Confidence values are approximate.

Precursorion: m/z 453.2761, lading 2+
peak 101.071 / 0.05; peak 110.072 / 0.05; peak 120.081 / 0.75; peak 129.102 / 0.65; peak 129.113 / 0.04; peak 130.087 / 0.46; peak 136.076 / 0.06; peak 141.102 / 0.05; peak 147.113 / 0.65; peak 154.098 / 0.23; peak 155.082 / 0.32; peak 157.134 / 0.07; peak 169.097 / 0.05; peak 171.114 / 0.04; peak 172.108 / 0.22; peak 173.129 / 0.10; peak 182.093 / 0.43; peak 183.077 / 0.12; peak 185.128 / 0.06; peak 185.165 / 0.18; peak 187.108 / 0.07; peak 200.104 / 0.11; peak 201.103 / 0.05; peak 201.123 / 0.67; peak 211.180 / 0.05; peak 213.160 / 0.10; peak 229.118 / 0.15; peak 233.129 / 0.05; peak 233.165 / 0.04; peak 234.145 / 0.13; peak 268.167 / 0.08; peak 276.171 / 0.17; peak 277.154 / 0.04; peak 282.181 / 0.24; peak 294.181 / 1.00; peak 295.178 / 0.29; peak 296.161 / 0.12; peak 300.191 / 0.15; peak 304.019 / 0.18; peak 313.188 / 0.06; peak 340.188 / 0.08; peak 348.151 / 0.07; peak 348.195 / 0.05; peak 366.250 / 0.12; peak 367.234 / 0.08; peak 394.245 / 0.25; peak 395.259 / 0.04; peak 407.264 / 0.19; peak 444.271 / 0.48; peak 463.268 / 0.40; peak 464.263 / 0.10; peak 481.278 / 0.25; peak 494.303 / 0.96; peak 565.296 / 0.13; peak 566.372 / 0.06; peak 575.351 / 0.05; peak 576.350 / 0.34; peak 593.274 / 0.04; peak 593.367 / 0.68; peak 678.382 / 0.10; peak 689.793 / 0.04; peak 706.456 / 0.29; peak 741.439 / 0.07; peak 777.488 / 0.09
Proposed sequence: QALVSLFK
Estimated confidence: very high, 99%
Competing matches: none found
Modifications: none
Monoisotopic mass: 904.5382 Da
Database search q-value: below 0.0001
Protein match: Glycine--tRNA ligase beta subunit (glyS, A0AAI8MLD1)
Precursor neutral mass: 904.538 Da
Stretches of unproven order: none
Peaks accounted for:
  294.181 y2
  494.303 y4
  120.081 immonium F
  593.367 y5
  201.123 internal-SL
  129.102 y1-H2O
  147.113 y1
  444.271 p-H2O^2
  130.087 y1-NH3
  182.093 b2-H2O
  706.456 y6
  295.178 b3-H2O
  394.245 b4-H2O
  481.278 b5-H2O
  282.181 internal-LVS-H2O
  172.108 a2
  407.264 y3
  185.165 internal-LV-CO
  276.171 y2-H2O
  300.191 internal-LVS
  183.077 b2-NH3
  296.161 b3-NH3
  200.104 b2
  173.129 internal-SL-CO
  213.160 internal-LV
  777.488 y7
  157.134 internal-AL-CO
  741.439 b7-H2O
  187.108 internal-VS
  185.128 internal-AL
  313.188 b3
  348.195 internal-SLF
  101.071 a1
  575.351 y5-H2O
  169.097 internal-VS-H2O
  277.154 y2-NH3

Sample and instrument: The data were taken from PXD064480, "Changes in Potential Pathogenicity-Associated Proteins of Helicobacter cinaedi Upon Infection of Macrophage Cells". This sample is of Helicobacter cinaedi CCUG 18818 = ATCC BAA-847 origin. Recorded for this sample: strain: ATCC BAA-847. Peptides were produced with trypsin as the protease. Instrument used: Q Exactive HF.